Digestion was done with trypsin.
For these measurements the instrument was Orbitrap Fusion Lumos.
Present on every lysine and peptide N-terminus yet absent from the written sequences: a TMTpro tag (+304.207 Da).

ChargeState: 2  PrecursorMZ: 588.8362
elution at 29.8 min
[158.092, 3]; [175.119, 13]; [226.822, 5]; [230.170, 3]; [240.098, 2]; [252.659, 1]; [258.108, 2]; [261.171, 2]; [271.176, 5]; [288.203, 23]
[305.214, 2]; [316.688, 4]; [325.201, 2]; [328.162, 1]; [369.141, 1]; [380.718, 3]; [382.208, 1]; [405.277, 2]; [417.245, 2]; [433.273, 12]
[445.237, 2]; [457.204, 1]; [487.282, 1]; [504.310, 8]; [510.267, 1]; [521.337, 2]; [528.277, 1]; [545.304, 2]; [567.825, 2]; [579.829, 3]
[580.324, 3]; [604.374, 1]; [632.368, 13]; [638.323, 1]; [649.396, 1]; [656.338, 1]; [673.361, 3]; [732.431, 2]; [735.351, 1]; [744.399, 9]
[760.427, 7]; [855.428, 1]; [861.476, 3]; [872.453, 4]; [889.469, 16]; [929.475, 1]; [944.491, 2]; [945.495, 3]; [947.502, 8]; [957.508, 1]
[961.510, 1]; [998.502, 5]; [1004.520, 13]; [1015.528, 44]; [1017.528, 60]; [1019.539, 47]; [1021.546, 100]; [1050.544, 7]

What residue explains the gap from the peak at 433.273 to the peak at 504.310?
Subtraction gives 71.037, which matches the residue mass of alanine (A) (71.037).

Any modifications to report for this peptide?
The answer is no.

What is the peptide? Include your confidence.
1. QAQQELR (prob. 99%)

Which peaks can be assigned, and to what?
y1+ = 175.119, y2+ = 288.203, y3+ = 417.245, y4+ = 545.304, y5+ = 673.361, y6+ = 744.399, b1+ = 433.273, b2+ = 504.310, b3+ = 632.368, b4+ = 760.427, b5+ = 889.469, y1-NH3+ = 158.092, y2-NH3+ = 271.176, y4-NH3+ = 528.277, y5-NH3+ = 656.338, b2-NH3+ = 487.282, a1+ = 405.277, a3+ = 604.374, a4+ = 732.431, a5+ = 861.476, precursor-H2O++ = 579.829, precursor-NH3++ = 580.324, int(AQQ) = 328.162, int(AQQE) = 457.204, cleaved tag = 305.214

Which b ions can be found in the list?
b1, b2, b3, b4 and b5.

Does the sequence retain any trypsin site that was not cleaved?
Zero.